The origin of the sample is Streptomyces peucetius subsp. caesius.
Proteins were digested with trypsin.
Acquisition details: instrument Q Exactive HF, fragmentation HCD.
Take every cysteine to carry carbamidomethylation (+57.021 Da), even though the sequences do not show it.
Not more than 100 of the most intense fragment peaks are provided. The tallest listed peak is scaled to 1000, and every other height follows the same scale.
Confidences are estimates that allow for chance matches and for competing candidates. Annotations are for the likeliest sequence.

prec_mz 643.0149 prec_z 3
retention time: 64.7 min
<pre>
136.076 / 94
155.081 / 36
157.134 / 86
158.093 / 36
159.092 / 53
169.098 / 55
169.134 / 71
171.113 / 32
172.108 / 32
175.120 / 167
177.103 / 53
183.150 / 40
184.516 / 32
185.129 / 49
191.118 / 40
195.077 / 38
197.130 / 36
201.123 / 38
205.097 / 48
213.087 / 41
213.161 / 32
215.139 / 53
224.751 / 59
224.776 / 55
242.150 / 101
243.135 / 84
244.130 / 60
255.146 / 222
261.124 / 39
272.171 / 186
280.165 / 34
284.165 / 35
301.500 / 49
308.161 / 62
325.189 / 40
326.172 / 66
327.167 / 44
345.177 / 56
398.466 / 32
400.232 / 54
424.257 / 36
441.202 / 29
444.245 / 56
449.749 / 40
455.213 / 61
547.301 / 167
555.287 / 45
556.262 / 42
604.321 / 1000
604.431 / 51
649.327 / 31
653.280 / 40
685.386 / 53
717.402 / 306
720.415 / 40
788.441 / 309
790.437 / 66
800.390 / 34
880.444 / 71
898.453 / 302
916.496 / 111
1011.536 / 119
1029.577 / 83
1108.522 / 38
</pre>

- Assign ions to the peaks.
  175.120 (y1); 272.171 (y2); 400.232 (y3); 547.301 (y4); 604.321 (y5); 717.402 (y6); 788.441 (y7); 916.496 (y8); 1029.577 (y9); 213.087 (b2); 326.172 (b3); 455.213 (b4); 556.262 (b5); 898.453 (b8); 1011.536 (b9); 158.093 (y1-17); 255.146 (y2-17); 195.077 (b2-18); 308.161 (b3-18); 653.280 (b6-18); 880.444 (b8-18); 157.134 (AI-28 internal); 171.113 (IG internal); 177.103 (GF-28 internal); 185.129 (AI internal); 197.130 (TL-18 internal); 205.097 (GF internal); 213.161 (VL internal); 215.139 (TL internal); 242.150 (LQ internal); 243.135 (LE internal); 244.130 (DK internal); 327.167 (TDK-18 internal); 345.177 (TDK internal); 444.245 (TDKV internal)

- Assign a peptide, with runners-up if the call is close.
  [Gln->pyro-Glu]-QTLETDKVLQAIGFQPR
Reliability: confident, 99%